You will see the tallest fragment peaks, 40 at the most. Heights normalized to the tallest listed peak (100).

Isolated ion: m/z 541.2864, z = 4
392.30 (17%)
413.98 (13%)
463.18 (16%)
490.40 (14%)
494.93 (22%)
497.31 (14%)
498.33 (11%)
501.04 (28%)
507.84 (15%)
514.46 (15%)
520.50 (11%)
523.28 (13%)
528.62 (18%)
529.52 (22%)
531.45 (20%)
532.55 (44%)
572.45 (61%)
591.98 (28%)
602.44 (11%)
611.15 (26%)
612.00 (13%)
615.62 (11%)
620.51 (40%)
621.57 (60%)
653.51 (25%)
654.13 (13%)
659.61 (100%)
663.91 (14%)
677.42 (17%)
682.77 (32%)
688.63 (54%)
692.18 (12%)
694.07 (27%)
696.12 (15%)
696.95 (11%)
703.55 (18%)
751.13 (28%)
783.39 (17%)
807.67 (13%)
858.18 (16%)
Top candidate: VSNFTLNFGPQHPAAHGVLR, probability 0.90
Mass error: -0.7 ppm | Bonds covered: 9 of 19
Fragment assignments: {"591.98": "y11++", "620.51": "y12++", "694.07": "y13++", "751.13": "y14++", "807.67": "y15++", "858.18": "y16++", "572.45": "y16+++", "621.57": "y17+++", "659.61": "y18+++", "688.63": "y19+++"}

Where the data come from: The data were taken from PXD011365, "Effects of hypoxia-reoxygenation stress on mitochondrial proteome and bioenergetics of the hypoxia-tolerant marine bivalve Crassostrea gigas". Species of origin: Magallana gigas. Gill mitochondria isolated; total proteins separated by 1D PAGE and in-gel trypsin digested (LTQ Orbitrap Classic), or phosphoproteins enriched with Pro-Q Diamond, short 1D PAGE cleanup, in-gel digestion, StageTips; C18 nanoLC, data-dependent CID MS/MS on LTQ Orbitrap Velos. Sample conditions: material: gill mitochondria; extract: phosphoprotein-enriched mitochondrial proteins. Proteins were digested with trypsin. Fragment m/z values are accurate only to about 0.5.